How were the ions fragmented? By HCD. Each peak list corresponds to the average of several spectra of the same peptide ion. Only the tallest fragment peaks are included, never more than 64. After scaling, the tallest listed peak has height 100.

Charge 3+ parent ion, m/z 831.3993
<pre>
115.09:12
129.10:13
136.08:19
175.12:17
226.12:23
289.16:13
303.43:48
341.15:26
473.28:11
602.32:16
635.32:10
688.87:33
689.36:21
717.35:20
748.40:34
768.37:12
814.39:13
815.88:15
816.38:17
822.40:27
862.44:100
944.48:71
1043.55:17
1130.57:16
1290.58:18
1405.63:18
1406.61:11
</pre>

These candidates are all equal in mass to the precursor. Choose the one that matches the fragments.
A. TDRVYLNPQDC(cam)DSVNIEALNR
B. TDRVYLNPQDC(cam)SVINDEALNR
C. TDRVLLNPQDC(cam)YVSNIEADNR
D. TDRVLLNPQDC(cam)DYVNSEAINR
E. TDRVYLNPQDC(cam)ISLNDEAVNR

B, namely TDRVYLNPQDC(cam)SVINDEALNR. The number of matched b and y ions is 11 for A, 13 for B, 3 for C, 5 for D and 9 for E.

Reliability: 99%
Assignments: Imm-Y at 136.08 | y1 at 175.12 | PQ internal at 226.12 | y2 at 289.16 | PQD internal at 341.15 | y4 at 473.28 | y5 at 602.32 | b5 at 635.32 | y6 at 717.35 | b6 at 748.40 | y14^2 at 815.88 | y14^2 13C at 816.38 | b14-H2O^2 at 822.40 | b7 at 862.44 | y8 at 944.48 | y9 at 1043.55 | y10 at 1130.57 | y12 at 1405.63 | y12 13C at 1406.61